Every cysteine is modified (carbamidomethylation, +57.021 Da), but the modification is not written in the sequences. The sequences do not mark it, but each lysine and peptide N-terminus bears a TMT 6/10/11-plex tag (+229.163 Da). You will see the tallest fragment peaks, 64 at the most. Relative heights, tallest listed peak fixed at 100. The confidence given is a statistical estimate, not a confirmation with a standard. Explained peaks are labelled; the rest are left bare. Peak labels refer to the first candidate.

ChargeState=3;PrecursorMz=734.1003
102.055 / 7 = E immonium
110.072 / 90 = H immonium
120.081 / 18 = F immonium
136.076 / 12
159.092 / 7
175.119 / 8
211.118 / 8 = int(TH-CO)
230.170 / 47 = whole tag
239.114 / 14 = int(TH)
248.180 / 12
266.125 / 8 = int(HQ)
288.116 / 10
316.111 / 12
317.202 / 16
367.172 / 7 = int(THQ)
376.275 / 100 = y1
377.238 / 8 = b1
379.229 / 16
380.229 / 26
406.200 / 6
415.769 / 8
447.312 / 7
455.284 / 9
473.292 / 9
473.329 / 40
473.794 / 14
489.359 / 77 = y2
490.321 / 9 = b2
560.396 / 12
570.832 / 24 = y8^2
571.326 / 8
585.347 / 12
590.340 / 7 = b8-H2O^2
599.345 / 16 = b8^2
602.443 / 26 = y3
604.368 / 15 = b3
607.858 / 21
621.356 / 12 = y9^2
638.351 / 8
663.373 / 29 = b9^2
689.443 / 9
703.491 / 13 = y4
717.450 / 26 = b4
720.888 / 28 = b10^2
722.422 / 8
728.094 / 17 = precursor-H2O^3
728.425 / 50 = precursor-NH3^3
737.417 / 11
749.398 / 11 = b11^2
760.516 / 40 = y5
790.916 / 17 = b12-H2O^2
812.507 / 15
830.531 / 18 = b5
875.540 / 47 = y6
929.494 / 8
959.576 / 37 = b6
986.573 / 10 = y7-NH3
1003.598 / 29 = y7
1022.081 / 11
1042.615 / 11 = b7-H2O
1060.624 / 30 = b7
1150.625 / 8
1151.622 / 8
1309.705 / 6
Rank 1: FLNLLETHQDGTILK - secure
Formula: C95[13C]8H168N22[15N]2O28 | Mass error: +5.5 ppm | Organism: Oceanidesulfovibrio marinus | Precursor neutral mass: 2199.279 Da | Residues whose order the peaks leave open: none

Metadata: The material is from Oceanidesulfovibrio marinus. Recorded for this sample: run type: fraction series; strain: CS1; material: cells. Proteins were cut into peptides with trypsin. Instrument: Q Exactive Plus (fragmentation by HCD).